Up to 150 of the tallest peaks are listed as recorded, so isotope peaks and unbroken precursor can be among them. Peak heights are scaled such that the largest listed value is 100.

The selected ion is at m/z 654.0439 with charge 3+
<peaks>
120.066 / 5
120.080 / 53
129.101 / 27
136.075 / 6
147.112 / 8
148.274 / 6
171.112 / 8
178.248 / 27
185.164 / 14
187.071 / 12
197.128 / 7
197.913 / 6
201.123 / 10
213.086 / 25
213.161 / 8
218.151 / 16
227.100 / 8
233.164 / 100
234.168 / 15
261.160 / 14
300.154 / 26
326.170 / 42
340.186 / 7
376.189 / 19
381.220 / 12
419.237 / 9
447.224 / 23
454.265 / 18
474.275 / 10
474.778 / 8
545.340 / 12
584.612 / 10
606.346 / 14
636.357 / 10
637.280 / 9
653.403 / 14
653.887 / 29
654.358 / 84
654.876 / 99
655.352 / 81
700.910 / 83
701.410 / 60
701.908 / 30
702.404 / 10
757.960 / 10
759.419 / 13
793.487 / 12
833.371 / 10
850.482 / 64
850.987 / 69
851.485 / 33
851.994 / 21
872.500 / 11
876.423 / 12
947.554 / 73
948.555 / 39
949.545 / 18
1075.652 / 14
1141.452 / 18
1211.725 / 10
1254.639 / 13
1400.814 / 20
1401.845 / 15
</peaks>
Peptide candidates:
1. FIDALPDIKPLTSAFLAK | 0.90
Modifications: none; Chemical formula: C94H150N20O25; Monoisotopic mass: 1959.1081 Da; Error: +0.9 ppm; Bonds covered: 8 of 17; Observed mass: 1959.110 Da
Ions assigned:
| m/z | ion |
|---|---|
| 147.112 | y1 |
| 218.151 | y2 |
| 947.554 | y9 |
| 474.275 | y9^2 |
| 1075.652 | y10 |
| 1400.814 | y13 |
| 700.910 | y13^2 |
| 850.482 | y16^2 |
| 261.160 | b2 |
| 376.189 | b3 |
| 447.224 | b4 |
| 129.101 | y1-18 |
| 201.123 | y2-17 |
| 233.164 | a2 |
| 187.071 | int(DA) |
| 213.086 | int(PD) |
| 300.154 | int(IDA) |
| 326.170 | int(LPD) |
| 454.265 | int(PDIK) |
| 120.080 | imm F |
| 234.168 | a2 M+1 |
| 474.778 | y9^2 M+1 |
| 701.410 | y13^2 M+1 |
| 701.908 | y13^2 M+2 |
| 702.404 | y13^2 M+3 |
| 850.987 | y16^2 M+1 |
| 851.485 | y16^2 M+2 |
| 851.994 | y16^2 M+3 |
| 948.555 | y9 M+1 |

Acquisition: Recorded for this sample: organism: Saccharomyces cerevisiae. The digestion used trypsin. The fragments were produced by HCD.